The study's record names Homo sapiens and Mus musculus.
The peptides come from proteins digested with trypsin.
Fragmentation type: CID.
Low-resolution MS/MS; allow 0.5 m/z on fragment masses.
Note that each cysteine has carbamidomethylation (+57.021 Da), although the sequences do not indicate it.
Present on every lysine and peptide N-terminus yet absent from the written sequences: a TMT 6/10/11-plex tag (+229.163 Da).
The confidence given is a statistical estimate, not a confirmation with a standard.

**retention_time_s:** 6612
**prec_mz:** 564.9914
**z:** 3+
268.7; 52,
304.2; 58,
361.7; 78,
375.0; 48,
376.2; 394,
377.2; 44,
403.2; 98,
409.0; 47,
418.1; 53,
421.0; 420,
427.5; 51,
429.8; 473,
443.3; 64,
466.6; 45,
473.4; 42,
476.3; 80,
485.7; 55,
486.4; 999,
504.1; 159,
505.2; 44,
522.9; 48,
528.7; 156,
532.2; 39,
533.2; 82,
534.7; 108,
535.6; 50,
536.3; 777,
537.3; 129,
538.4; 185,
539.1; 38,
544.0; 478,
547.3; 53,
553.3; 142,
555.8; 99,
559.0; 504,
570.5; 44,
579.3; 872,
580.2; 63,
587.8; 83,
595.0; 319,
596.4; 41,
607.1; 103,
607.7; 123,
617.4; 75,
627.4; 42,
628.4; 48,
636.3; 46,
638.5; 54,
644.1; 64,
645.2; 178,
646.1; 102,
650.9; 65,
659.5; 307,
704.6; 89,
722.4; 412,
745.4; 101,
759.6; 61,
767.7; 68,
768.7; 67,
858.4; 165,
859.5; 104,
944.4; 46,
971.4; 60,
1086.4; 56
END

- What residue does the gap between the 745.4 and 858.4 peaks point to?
  The gap comes to 113.0. The residue that fits is leucine or isoleucine (L/I), residue mass 113.1.

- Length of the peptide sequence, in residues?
  Residue count: 11.

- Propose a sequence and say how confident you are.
  ETLATLLDACK (confidence 0.99)

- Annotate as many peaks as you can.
  376.2 y1, 536.3 y2, 268.7 y2^2+, 304.2 y3^2+, 722.4 y4, 361.7 y4^2+, 617.4 y9^2+, 745.4 b5, 858.4 b6, 429.8 b6^2+, 486.4 b7^2+, 544.0 b8^2+, 579.3 b9^2+, 659.5 b10^2+, 421.0 b6-18^2+, 534.7 b8-18^2+, 559.0 parent-18^3+, 377.2 y1 isotope, 537.3 y2 isotope, 859.5 b6 isotope

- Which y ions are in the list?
  y1, y2, y3, y4 and y9.